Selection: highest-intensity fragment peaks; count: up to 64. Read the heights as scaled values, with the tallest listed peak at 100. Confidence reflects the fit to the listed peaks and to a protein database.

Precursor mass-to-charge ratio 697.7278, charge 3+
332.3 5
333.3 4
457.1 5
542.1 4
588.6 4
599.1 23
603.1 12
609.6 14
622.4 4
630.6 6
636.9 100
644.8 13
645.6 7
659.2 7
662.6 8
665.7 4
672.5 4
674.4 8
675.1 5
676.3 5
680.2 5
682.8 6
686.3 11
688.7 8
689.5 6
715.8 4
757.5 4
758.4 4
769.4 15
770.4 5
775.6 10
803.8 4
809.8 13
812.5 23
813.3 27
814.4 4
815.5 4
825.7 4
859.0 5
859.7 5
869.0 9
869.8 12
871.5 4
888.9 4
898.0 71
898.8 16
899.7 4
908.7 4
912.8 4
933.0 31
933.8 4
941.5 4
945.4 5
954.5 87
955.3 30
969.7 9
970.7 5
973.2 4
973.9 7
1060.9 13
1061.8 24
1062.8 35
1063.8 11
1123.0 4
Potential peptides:
1) AILGLSHGFLLGHLESIGEK	0.99
Mods: none; Molecular formula: C96H155N25O27; Calculated monoisotopic mass: 2090.1524 Da; Matched intensity: 43%; Bond coverage: 10 of 19; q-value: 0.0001
What each peak is: 662.6 = y6, 775.6 = y7, 912.8 = y8, 969.7 = y9, 812.5 = y15^2, 869.0 = y16^2, 898.0 = y17^2, 954.5 = y18^2, 636.9 = y18^3, 1123.0 = b11, 659.2 = b13^2, 715.8 = b14^2, 908.7 = b18^2, 973.2 = b19^2, 970.7 = y9+i

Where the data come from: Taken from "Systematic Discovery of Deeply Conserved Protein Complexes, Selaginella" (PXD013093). The analysed material came from Selaginella moellendorffii. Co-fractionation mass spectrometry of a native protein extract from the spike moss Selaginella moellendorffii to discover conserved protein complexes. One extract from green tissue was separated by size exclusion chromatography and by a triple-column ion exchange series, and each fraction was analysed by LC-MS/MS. Sample details: run type: fraction series; material: green tissue; extract: native protein extract, size exclusion chromatography; fraction: SEC fraction 20. Digestion enzyme: trypsin. Note that the instrument was Orbitrap Fusion Lumos. Fragment m/z values are accurate only to about 0.5.